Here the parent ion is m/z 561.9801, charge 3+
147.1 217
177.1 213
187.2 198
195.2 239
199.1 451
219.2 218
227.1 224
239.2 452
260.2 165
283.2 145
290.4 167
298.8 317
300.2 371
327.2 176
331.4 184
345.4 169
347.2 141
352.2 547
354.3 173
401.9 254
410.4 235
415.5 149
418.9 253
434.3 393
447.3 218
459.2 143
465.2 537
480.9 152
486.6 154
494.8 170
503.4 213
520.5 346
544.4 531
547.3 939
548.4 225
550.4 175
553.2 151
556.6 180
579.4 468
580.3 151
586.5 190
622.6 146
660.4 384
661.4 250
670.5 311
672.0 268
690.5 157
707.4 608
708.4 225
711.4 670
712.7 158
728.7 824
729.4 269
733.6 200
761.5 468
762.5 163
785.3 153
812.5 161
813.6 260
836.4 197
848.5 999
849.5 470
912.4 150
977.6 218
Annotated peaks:
- y1, 147.1
- y2, 260.2
- y3, 347.2
- y4, 434.3
- y5, 547.3
- y6, 660.4
- y7, 761.5
- y8, 848.5
- y9, 977.6
- y10^2, 553.2
- b2, 239.2
- b3, 352.2
- b4, 465.2
- b5, 579.4
- b5^2, 290.4
- b6, 707.4
- b6^2, 354.3
- b7, 836.4
- b7^2, 418.9
- b4-H2O, 447.3
- y5 M+1, 548.4
- b5 M+1, 580.3
- b6 M+1, 708.4
- y7 M+1, 762.5
- y8 M+1, 849.5
Leading candidate: THIINQESTILSSLK, confident
Mods: none
Molecular formula: C73H126N20O25
Calculated monoisotopic mass: 1682.9203 Da
Protein: Transcriptional regulator, GntR family (Ccel_0023, B8I3T4)
Location: 208-222
Stretches of unproven order: T1-H2

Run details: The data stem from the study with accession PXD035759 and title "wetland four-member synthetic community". Conditions of this sample: organism: Ruminiclostridium cellulolyticum + Desulfovibrio vulgaris + Methanospirillum hungatei + Methanosaeta concilii; strain: H10 + Hildenborough + JF-1 + GP6; material: cells (quad-culture cell pellet); medium: modified VM medium with 10 g/L cellulose. Protein digestion was performed with trypsin. Instrument: LTQ Orbitrap Elite, HCD. Fragments were measured at unit resolution, so match them within 0.5 m/z.